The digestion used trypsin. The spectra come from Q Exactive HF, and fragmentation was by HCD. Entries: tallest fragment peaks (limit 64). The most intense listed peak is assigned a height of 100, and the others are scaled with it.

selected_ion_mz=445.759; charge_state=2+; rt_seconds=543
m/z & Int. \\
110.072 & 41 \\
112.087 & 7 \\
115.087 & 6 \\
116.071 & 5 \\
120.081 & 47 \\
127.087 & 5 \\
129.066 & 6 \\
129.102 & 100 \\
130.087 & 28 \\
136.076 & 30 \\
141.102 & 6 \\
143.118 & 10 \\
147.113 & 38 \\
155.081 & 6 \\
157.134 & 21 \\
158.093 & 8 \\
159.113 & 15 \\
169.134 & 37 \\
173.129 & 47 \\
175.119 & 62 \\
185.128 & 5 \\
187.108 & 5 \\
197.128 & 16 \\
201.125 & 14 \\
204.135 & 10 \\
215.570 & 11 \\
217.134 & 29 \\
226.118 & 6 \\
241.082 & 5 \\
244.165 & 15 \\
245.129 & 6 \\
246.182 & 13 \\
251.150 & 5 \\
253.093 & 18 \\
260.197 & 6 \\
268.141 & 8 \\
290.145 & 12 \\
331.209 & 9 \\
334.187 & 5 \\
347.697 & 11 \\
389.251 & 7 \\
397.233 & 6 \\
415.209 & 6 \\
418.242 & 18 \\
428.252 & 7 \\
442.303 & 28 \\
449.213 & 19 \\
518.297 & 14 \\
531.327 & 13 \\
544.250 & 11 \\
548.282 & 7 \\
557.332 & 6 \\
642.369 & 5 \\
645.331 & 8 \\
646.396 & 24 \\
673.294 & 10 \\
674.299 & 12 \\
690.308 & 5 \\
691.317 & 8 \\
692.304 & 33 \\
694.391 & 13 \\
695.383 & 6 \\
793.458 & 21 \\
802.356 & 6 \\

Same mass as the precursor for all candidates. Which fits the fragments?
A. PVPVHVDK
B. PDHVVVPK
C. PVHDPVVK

PVHDPVVK, labeled C. b and y ions that find a matching peak: 6 for A, 7 for B and 12 for C.

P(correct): 99%
Explained peaks:
- y1-H2O, 129.102
- immonium H, 110.072
- y1, 147.113
- a2, 169.134
- y1-NH3, 130.087
- y4, 442.303
- y7, 793.458
- b4, 449.213
- b2, 197.128
- y6, 694.391
- y2, 246.182
- y6++, 347.697
- b6, 645.331
- y5, 557.332
- y7++, 397.233
- b3, 334.187